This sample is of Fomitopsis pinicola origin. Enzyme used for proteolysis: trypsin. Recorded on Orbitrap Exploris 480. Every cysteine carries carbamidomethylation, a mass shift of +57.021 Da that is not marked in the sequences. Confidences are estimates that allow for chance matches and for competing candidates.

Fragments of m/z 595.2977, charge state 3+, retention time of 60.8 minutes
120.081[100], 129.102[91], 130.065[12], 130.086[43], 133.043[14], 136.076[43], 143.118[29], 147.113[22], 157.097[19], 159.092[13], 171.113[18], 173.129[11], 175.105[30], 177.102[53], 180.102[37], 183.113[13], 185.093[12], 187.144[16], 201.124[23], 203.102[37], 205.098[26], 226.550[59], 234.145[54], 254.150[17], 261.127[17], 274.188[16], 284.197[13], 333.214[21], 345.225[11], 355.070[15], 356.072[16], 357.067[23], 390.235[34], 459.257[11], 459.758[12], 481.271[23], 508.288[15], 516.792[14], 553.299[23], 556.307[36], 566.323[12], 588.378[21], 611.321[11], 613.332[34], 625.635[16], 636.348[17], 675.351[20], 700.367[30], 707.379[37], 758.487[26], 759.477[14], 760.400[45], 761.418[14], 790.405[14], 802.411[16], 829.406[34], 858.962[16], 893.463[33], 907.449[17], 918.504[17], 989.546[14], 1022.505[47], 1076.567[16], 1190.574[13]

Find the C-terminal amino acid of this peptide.
R = arginine.

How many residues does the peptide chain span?
16 residues in total.

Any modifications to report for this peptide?
No modification to report.

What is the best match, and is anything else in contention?
GFTEGAAKEWAQYGIR [99%]

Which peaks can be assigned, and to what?
* 120.081 = imm F
* 177.102 = a2
* 1022.505 = y8
* 136.076 = imm Y
* 707.379 = y6
* 893.463 = y7
* 205.098 = b2
* 675.351 = y12 2+
* 636.348 = y5
* 508.288 = y4
* 159.092 = imm W
* 345.225 = y3
* 611.321 = y10 2+
Probable second peptide in the scan: TTIM[+15.9949]KDFVEFYGVSK, charge 3, m/z 594.30; its peaks: y1 147.113, b2 203.102, y2 234.145, y3 333.214, y4 390.235, y5 553.299, y6 700.367, y7 829.406, y10 1190.574